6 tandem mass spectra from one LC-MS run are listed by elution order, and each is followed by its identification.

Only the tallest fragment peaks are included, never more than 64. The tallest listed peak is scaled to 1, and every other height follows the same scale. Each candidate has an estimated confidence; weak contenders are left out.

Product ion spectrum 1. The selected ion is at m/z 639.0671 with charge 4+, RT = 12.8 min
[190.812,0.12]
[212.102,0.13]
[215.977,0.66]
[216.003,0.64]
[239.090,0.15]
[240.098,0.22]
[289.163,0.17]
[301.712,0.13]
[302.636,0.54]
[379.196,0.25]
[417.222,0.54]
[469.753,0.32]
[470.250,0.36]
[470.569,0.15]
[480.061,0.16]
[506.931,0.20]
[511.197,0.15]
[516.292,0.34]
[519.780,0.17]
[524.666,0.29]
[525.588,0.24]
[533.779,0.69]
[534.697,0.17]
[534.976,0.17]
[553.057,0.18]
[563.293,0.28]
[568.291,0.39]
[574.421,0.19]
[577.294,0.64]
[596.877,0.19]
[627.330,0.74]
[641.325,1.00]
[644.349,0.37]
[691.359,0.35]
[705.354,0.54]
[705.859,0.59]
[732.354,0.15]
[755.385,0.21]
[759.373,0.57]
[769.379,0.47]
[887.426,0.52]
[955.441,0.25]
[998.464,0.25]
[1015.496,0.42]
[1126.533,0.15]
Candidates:
1) RGARPSQGQQSQQQQQDQVQNR as its M+1 isotope: 0.99
Explained peaks:
[190.812,0.12] (unassigned)
[212.102,0.13] (unassigned)
[215.977,0.66] (unassigned)
[216.003,0.64] (unassigned)
[239.090,0.15] (unassigned)
[240.098,0.22] (unassigned)
[289.163,0.17] (y2)
[301.712,0.13] (unassigned)
[302.636,0.54] (unassigned)
[379.196,0.25] (unassigned)
[417.222,0.54] (y3)
[469.753,0.32] (b9 2+)
[470.250,0.36] (unassigned)
[470.569,0.15] (b13 3+)
[480.061,0.16] (unassigned)
[506.931,0.20] (unassigned)
[511.197,0.15] (unassigned)
[516.292,0.34] (y4)
[519.780,0.17] (unassigned)
[524.666,0.29] (unassigned)
[525.588,0.24] (unassigned)
[533.779,0.69] (b10 2+)
[534.697,0.17] (unassigned)
[534.976,0.17] (unassigned)
[553.057,0.18] (unassigned)
[563.293,0.28] (unassigned)
[568.291,0.39] (b11-H2O 2+)
[574.421,0.19] (unassigned)
[577.294,0.64] (b11 2+)
[596.877,0.19] (unassigned)
[627.330,0.74] (y5-NH3)
[641.325,1.00] (b12 2+)
[644.349,0.37] (y5)
[691.359,0.35] (unassigned)
[705.354,0.54] (b13 2+)
[705.859,0.59] (b13 2+ 13C)
[732.354,0.15] (unassigned)
[755.385,0.21] (unassigned)
[759.373,0.57] (y6)
[769.379,0.47] (b14 2+)
[887.426,0.52] (y7)
[955.441,0.25] (y16-H2O 2+)
[998.464,0.25] (y8-NH3)
[1015.496,0.42] (y8)
[1126.533,0.15] (y9-NH3)

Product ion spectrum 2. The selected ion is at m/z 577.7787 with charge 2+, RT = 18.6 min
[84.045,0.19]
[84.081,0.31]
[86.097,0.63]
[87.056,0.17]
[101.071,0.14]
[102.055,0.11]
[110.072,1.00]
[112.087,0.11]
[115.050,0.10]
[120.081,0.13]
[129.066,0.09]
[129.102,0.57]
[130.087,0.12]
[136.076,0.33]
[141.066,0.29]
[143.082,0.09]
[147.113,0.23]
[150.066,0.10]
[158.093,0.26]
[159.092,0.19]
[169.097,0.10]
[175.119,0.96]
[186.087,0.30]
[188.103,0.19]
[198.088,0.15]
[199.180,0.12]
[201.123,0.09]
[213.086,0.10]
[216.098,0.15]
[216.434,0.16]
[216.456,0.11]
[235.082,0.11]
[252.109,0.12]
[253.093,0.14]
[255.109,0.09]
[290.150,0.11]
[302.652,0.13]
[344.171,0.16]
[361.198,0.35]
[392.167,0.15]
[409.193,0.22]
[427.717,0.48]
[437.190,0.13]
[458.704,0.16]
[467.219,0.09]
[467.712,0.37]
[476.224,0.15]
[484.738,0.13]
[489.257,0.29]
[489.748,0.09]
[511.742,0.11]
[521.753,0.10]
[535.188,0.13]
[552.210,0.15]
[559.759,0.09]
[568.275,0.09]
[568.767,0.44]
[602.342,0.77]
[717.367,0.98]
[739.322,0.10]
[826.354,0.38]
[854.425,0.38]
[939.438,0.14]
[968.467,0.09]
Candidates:
1) GGANHDLQWR as its M+1 isotope: 0.99
Explained peaks:
[84.045,0.19] (imm Q-NH3)
[84.081,0.31] (unassigned)
[86.097,0.63] (imm L/I)
[87.056,0.17] (a2)
[101.071,0.14] (imm Q)
[102.055,0.11] (unassigned)
[110.072,1.00] (imm H)
[112.087,0.11] (imm R-NH3)
[115.050,0.10] (b2)
[120.081,0.13] (unassigned)
[129.066,0.09] (int(GA))
[129.102,0.57] (unassigned)
[130.087,0.12] (unassigned)
[136.076,0.33] (unassigned)
[141.066,0.29] (unassigned)
[143.082,0.09] (unassigned)
[147.113,0.23] (unassigned)
[150.066,0.10] (unassigned)
[158.093,0.26] (a3)
[159.092,0.19] (imm W)
[169.097,0.10] (unassigned)
[175.119,0.96] (y1)
[186.087,0.30] (b3)
[188.103,0.19] (unassigned)
[198.088,0.15] (unassigned)
[199.180,0.12] (unassigned)
[201.123,0.09] (unassigned)
[213.086,0.10] (unassigned)
[216.098,0.15] (unassigned)
[216.434,0.16] (unassigned)
[216.456,0.11] (unassigned)
[235.082,0.11] (unassigned)
[252.109,0.12] (int(NH))
[253.093,0.14] (int(HD))
[255.109,0.09] (unassigned)
[290.150,0.11] (unassigned)
[302.652,0.13] (unassigned)
[344.171,0.16] (y2-NH3)
[361.198,0.35] (y2)
[392.167,0.15] (unassigned)
[409.193,0.22] (a5)
[427.717,0.48] (y6 2+)
[437.190,0.13] (b5)
[458.704,0.16] (unassigned)
[467.219,0.09] (unassigned)
[467.712,0.37] (unassigned)
[476.224,0.15] (y7-NH3 2+)
[484.738,0.13] (y7 2+)
[489.257,0.29] (y3)
[489.748,0.09] (unassigned)
[511.742,0.11] (y8-NH3 2+)
[521.753,0.10] (unassigned)
[535.188,0.13] (b6-NH3)
[552.210,0.15] (b6)
[559.759,0.09] (unassigned)
[568.275,0.09] (prec-H2O 2+)
[568.767,0.44] (prec-NH3 2+)
[602.342,0.77] (y4)
[717.367,0.98] (y5)
[739.322,0.10] (unassigned)
[826.354,0.38] (unassigned)
[854.425,0.38] (y6)
[939.438,0.14] (unassigned)
[968.467,0.09] (y7)

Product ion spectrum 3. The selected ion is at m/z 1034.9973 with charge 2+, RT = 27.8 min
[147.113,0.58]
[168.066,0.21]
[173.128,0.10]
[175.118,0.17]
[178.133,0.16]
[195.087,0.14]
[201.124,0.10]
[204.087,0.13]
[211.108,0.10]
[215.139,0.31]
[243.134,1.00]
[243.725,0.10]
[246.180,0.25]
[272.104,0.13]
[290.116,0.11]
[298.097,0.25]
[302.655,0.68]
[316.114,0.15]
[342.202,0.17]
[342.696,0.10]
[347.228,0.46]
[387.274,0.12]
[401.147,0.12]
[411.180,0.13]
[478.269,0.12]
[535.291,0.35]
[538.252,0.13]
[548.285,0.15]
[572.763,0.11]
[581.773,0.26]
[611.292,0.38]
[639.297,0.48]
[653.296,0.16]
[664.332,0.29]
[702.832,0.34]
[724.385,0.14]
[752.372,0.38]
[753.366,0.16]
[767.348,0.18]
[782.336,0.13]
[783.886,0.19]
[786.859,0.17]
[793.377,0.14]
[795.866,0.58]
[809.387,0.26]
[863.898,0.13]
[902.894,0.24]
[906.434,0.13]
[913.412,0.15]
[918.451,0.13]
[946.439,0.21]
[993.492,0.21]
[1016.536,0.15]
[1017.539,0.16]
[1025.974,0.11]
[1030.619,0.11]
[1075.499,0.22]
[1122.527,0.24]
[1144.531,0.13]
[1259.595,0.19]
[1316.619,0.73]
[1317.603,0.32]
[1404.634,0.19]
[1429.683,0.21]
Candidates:
1) LEVC[+57.0215]HLGHESLEEGMTVK as its M+1 isotope: 0.99
Explained peaks:
[147.113,0.58] (y1)
[168.066,0.21] (unassigned)
[173.128,0.10] (int(SL-CO))
[175.118,0.17] (unassigned)
[178.133,0.16] (unassigned)
[195.087,0.14] (int(GH))
[201.124,0.10] (int(SL))
[204.087,0.13] (unassigned)
[211.108,0.10] (unassigned)
[215.139,0.31] (a2)
[243.134,1.00] (b2)
[243.725,0.10] (unassigned)
[246.180,0.25] (y2)
[272.104,0.13] (int(GMT-H2O))
[290.116,0.11] (int(GMT))
[298.097,0.25] (int(C[+57.0215]H))
[302.655,0.68] (unassigned)
[316.114,0.15] (int(EEG))
[342.202,0.17] (b3)
[342.696,0.10] (unassigned)
[347.228,0.46] (y3)
[387.274,0.12] (unassigned)
[401.147,0.12] (unassigned)
[411.180,0.13] (int(C[+57.0215]HL))
[478.269,0.12] (y4)
[535.291,0.35] (y5)
[538.252,0.13] (b9 2+)
[548.285,0.15] (unassigned)
[572.763,0.11] (b10-H2O 2+)
[581.773,0.26] (b10 2+)
[611.292,0.38] (unassigned)
[639.297,0.48] (b5)
[653.296,0.16] (unassigned)
[664.332,0.29] (y6)
[702.832,0.34] (b12 2+)
[724.385,0.14] (a6)
[752.372,0.38] (b6)
[753.366,0.16] (unassigned)
[767.348,0.18] (b13 2+)
[782.336,0.13] (unassigned)
[783.886,0.19] (y14 2+)
[786.859,0.17] (b14-H2O 2+)
[793.377,0.14] (y7)
[795.866,0.58] (b14 2+)
[809.387,0.26] (b7)
[863.898,0.13] (y15 2+)
[902.894,0.24] (b16-H2O 2+)
[906.434,0.13] (unassigned)
[913.412,0.15] (unassigned)
[918.451,0.13] (unassigned)
[946.439,0.21] (unassigned)
[993.492,0.21] (y9)
[1016.536,0.15] (unassigned)
[1017.539,0.16] (unassigned)
[1025.974,0.11] (prec-NH3 2+)
[1030.619,0.11] (unassigned)
[1075.499,0.22] (b9)
[1122.527,0.24] (y10)
[1144.531,0.13] (b10-H2O)
[1259.595,0.19] (y11)
[1316.619,0.73] (y12)
[1317.603,0.32] (unassigned)
[1404.634,0.19] (b12)
[1429.683,0.21] (y13)

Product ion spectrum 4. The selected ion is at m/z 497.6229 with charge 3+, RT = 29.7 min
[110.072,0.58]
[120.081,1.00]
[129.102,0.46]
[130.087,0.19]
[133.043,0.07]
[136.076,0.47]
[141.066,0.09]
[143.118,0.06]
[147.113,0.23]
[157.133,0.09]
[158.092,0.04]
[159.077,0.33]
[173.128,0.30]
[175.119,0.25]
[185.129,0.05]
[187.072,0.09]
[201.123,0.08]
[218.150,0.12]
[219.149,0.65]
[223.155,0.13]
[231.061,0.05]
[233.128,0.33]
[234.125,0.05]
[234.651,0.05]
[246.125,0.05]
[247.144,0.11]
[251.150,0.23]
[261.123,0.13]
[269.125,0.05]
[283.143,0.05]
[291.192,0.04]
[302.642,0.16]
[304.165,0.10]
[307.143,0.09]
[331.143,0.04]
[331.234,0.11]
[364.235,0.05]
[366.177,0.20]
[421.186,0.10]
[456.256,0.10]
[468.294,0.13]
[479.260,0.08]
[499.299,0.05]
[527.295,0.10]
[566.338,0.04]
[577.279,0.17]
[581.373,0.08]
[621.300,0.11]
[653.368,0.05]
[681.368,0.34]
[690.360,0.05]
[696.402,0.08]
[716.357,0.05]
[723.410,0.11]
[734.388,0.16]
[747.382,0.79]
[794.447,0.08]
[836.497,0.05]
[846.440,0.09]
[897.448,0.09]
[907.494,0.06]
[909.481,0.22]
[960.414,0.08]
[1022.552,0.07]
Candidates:
1) DALRAPGLDIHIAK as its M+1 isotope: 0.99
Explained peaks:
[110.072,0.58] (imm H)
[120.081,1.00] (unassigned)
[129.102,0.46] (y1-H2O)
[130.087,0.19] (y1-NH3)
[133.043,0.07] (unassigned)
[136.076,0.47] (unassigned)
[141.066,0.09] (unassigned)
[143.118,0.06] (unassigned)
[147.113,0.23] (y1)
[157.133,0.09] (unassigned)
[158.092,0.04] (unassigned)
[159.077,0.33] (a2)
[173.128,0.30] (unassigned)
[175.119,0.25] (unassigned)
[185.129,0.05] (unassigned)
[187.072,0.09] (b2)
[201.123,0.08] (y2-NH3)
[218.150,0.12] (y2)
[219.149,0.65] (unassigned)
[223.155,0.13] (unassigned)
[231.061,0.05] (unassigned)
[233.128,0.33] (unassigned)
[234.125,0.05] (unassigned)
[234.651,0.05] (y4 2+)
[246.125,0.05] (unassigned)
[247.144,0.11] (unassigned)
[251.150,0.23] (unassigned)
[261.123,0.13] (unassigned)
[269.125,0.05] (unassigned)
[283.143,0.05] (unassigned)
[291.192,0.04] (y5 2+)
[302.642,0.16] (unassigned)
[304.165,0.10] (b6-NH3 2+)
[307.143,0.09] (unassigned)
[331.143,0.04] (unassigned)
[331.234,0.11] (y3)
[364.235,0.05] (int(IHI))
[366.177,0.20] (int(DIH))
[421.186,0.10] (unassigned)
[456.256,0.10] (b4)
[468.294,0.13] (y4)
[479.260,0.08] (int(LDIH))
[499.299,0.05] (a5)
[527.295,0.10] (b5)
[566.338,0.04] (unassigned)
[577.279,0.17] (unassigned)
[581.373,0.08] (y5)
[621.300,0.11] (unassigned)
[653.368,0.05] (a7)
[681.368,0.34] (b7)
[690.360,0.05] (unassigned)
[696.402,0.08] (y6)
[716.357,0.05] (unassigned)
[723.410,0.11] (unassigned)
[734.388,0.16] (unassigned)
[747.382,0.79] (unassigned)
[794.447,0.08] (b8)
[836.497,0.05] (unassigned)
[846.440,0.09] (unassigned)
[897.448,0.09] (unassigned)
[907.494,0.06] (unassigned)
[909.481,0.22] (b9)
[960.414,0.08] (unassigned)
[1022.552,0.07] (b10)

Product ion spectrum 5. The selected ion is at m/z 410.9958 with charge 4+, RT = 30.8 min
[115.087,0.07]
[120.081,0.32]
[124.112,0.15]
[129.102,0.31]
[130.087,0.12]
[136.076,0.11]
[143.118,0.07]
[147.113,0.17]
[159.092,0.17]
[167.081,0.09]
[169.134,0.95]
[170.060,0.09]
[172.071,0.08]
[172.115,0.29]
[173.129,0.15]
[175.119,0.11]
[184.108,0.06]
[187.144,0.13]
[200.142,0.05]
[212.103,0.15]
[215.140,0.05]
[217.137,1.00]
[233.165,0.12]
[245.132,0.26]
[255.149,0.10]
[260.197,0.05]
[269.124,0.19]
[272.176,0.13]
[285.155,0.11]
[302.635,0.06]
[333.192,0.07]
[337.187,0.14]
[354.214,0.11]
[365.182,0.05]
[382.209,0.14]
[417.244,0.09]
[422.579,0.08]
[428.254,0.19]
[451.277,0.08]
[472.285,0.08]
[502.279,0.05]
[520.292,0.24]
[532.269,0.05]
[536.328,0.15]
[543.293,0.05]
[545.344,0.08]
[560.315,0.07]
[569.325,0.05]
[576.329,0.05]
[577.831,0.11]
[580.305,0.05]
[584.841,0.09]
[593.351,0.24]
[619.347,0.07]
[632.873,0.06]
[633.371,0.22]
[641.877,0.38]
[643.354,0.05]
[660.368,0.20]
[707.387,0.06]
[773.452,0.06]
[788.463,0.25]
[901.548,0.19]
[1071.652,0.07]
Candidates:
1) LMIPNGLIKDRIEK as its M+1 isotope: 0.99
Explained peaks:
[115.087,0.07] (unassigned)
[120.081,0.32] (unassigned)
[124.112,0.15] (unassigned)
[129.102,0.31] (y1-H2O)
[130.087,0.12] (y1-NH3)
[136.076,0.11] (unassigned)
[143.118,0.07] (unassigned)
[147.113,0.17] (y1)
[159.092,0.17] (unassigned)
[167.081,0.09] (unassigned)
[169.134,0.95] (unassigned)
[170.060,0.09] (unassigned)
[172.071,0.08] (unassigned)
[172.115,0.29] (unassigned)
[173.129,0.15] (unassigned)
[175.119,0.11] (unassigned)
[184.108,0.06] (unassigned)
[187.144,0.13] (unassigned)
[200.142,0.05] (unassigned)
[212.103,0.15] (unassigned)
[215.140,0.05] (unassigned)
[217.137,1.00] (a2)
[233.165,0.12] (unassigned)
[245.132,0.26] (b2)
[255.149,0.10] (unassigned)
[260.197,0.05] (unassigned)
[269.124,0.19] (int(PNG))
[272.176,0.13] (unassigned)
[285.155,0.11] (int(NGL))
[302.635,0.06] (unassigned)
[333.192,0.07] (unassigned)
[337.187,0.14] (unassigned)
[354.214,0.11] (unassigned)
[365.182,0.05] (unassigned)
[382.209,0.14] (int(IPNG))
[417.244,0.09] (unassigned)
[422.579,0.08] (unassigned)
[428.254,0.19] (y11 3+)
[451.277,0.08] (y7 2+)
[472.285,0.08] (unassigned)
[502.279,0.05] (unassigned)
[520.292,0.24] (unassigned)
[532.269,0.05] (unassigned)
[536.328,0.15] (y9 2+)
[543.293,0.05] (unassigned)
[545.344,0.08] (y4)
[560.315,0.07] (unassigned)
[569.325,0.05] (unassigned)
[576.329,0.05] (unassigned)
[577.831,0.11] (unassigned)
[580.305,0.05] (unassigned)
[584.841,0.09] (y10-NH3 2+)
[593.351,0.24] (y10 2+)
[619.347,0.07] (unassigned)
[632.873,0.06] (y11-H2O 2+)
[633.371,0.22] (y11-NH3 2+)
[641.877,0.38] (y11 2+)
[643.354,0.05] (unassigned)
[660.368,0.20] (y5)
[707.387,0.06] (unassigned)
[773.452,0.06] (unassigned)
[788.463,0.25] (y6)
[901.548,0.19] (y7)
[1071.652,0.07] (y9)

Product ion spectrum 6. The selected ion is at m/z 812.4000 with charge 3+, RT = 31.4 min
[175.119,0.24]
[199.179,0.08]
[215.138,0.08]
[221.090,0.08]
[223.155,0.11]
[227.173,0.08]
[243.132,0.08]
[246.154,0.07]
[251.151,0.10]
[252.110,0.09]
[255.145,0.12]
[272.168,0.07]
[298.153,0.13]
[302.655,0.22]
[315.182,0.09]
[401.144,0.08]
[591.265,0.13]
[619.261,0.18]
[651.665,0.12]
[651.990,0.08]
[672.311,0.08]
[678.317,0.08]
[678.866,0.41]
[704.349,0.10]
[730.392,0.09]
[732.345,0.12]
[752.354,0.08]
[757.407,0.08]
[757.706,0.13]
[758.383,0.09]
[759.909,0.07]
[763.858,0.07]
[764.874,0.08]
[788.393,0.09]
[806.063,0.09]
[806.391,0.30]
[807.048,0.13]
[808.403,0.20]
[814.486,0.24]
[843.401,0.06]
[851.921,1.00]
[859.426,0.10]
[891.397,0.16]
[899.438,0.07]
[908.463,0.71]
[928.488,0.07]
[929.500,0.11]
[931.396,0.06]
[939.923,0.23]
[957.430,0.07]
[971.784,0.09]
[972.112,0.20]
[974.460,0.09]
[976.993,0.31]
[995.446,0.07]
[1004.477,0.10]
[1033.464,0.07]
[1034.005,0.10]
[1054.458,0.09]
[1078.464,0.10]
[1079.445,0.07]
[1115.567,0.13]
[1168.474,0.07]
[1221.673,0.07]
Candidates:
1) YGFNHLSSGDLLRDEVQSGSPR as its M+1 isotope: 0.99
Explained peaks:
[175.119,0.24] (y1)
[199.179,0.08] (int(LL-CO))
[215.138,0.08] (unassigned)
[221.090,0.08] (b2)
[223.155,0.11] (int(HL-CO))
[227.173,0.08] (int(LL))
[243.132,0.08] (unassigned)
[246.154,0.07] (unassigned)
[251.151,0.10] (int(HL))
[252.110,0.09] (int(NH))
[255.145,0.12] (y2-NH3)
[272.168,0.07] (y2)
[298.153,0.13] (unassigned)
[302.655,0.22] (unassigned)
[315.182,0.09] (unassigned)
[401.144,0.08] (unassigned)
[591.265,0.13] (a5)
[619.261,0.18] (b5)
[651.665,0.12] (unassigned)
[651.990,0.08] (unassigned)
[672.311,0.08] (unassigned)
[678.317,0.08] (unassigned)
[678.866,0.41] (y12 2+)
[704.349,0.10] (a6)
[730.392,0.09] (y7)
[732.345,0.12] (b6)
[752.354,0.08] (unassigned)
[757.407,0.08] (unassigned)
[757.706,0.13] (y21 3+)
[758.383,0.09] (unassigned)
[759.909,0.07] (unassigned)
[763.858,0.07] (unassigned)
[764.874,0.08] (unassigned)
[788.393,0.09] (unassigned)
[806.063,0.09] (prec-H2O 3+)
[806.391,0.30] (prec-NH3 3+)
[807.048,0.13] (unassigned)
[808.403,0.20] (y15 2+)
[814.486,0.24] (unassigned)
[843.401,0.06] (y16-NH3 2+)
[851.921,1.00] (y16 2+)
[859.426,0.10] (y8)
[891.397,0.16] (unassigned)
[899.438,0.07] (unassigned)
[908.463,0.71] (y17 2+)
[928.488,0.07] (unassigned)
[929.500,0.11] (unassigned)
[931.396,0.06] (unassigned)
[939.923,0.23] (unassigned)
[957.430,0.07] (y9-NH3)
[971.784,0.09] (unassigned)
[972.112,0.20] (unassigned)
[974.460,0.09] (y9)
[976.993,0.31] (y18 2+)
[995.446,0.07] (unassigned)
[1004.477,0.10] (unassigned)
[1033.464,0.07] (unassigned)
[1034.005,0.10] (y19 2+)
[1054.458,0.09] (unassigned)
[1078.464,0.10] (b10)
[1079.445,0.07] (unassigned)
[1115.567,0.13] (unassigned)
[1168.474,0.07] (unassigned)
[1221.673,0.07] (unassigned)

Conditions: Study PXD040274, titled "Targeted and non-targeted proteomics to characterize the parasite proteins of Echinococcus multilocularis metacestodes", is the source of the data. Sample organism: Echinococcus multilocularis. Digestion was done with trypsin. The spectra were recorded with HCD fragmentation.